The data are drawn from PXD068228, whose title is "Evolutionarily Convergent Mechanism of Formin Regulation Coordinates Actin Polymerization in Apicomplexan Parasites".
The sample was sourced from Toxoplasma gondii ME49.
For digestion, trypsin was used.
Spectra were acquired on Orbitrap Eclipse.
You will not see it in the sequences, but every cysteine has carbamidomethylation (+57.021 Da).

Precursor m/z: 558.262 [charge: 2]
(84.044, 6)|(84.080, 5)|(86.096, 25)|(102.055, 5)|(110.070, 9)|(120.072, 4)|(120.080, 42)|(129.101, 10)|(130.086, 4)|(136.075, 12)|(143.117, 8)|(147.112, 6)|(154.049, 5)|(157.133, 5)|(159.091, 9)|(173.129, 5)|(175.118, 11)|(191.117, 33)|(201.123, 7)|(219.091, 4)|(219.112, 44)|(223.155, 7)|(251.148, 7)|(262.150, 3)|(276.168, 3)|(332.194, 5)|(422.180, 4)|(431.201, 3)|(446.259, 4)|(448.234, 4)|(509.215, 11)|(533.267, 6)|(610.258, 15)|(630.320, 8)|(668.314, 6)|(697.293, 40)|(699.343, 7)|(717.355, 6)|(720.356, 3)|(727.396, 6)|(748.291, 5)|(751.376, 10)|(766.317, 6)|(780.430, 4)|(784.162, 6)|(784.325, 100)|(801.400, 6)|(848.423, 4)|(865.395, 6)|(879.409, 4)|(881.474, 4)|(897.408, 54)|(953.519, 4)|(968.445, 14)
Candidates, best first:
* FALSSTSCSR (very strong, 99%)
Matched intensity: 66% | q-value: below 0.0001 | From protein: Transmembrane protein (TGME49_244550, S8GPS4) | Taxon: Toxoplasma gondii
What each peak is: L/I immonium at 86.096, F immonium at 120.080, internal LS-CO at 173.129, y1 at 175.118, a2 at 191.117, internal LS at 201.123, b2 at 219.112, y2 at 262.150, b3 at 332.194, y3 at 422.180, y4 at 509.215, y5 at 610.258, y6 at 697.293, y7-H2O at 766.317, y7 at 784.325, y8 at 897.408, y9 at 968.445